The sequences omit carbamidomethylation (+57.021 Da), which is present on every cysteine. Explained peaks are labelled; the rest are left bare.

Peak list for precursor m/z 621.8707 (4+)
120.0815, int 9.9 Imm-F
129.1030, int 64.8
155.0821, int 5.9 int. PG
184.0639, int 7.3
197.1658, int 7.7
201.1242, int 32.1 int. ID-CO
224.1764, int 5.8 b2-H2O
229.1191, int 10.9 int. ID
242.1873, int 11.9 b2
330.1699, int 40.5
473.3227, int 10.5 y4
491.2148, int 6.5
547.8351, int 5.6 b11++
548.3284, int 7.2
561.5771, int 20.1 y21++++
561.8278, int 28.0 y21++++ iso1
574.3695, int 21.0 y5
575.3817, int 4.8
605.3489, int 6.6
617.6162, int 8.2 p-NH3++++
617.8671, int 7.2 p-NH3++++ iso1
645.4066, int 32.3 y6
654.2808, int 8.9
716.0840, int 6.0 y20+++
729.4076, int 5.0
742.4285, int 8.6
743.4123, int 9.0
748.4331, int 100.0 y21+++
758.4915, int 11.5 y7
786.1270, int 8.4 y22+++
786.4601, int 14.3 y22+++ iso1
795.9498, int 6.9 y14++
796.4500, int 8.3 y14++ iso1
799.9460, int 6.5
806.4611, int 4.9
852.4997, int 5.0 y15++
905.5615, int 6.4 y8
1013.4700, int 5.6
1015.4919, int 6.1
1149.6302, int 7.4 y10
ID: KLPGVGTKIAEKIDEFLATGKLR
Estimated confidence: very high, 99%
Calculated monoisotopic mass: 2483.4475 Da
Backbone bonds with an ion: 12 of 22
From protein: DNA polymerase beta (POLB, P06746)
Taxon: Homo sapiens
Residues the ladder does not order: G4-K8, A10-E11, K12-I13, D14-E15, G20-R23

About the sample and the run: Material from Homo sapiens was analysed. Protease used: trypsin. Precursor fragmentation: HCD.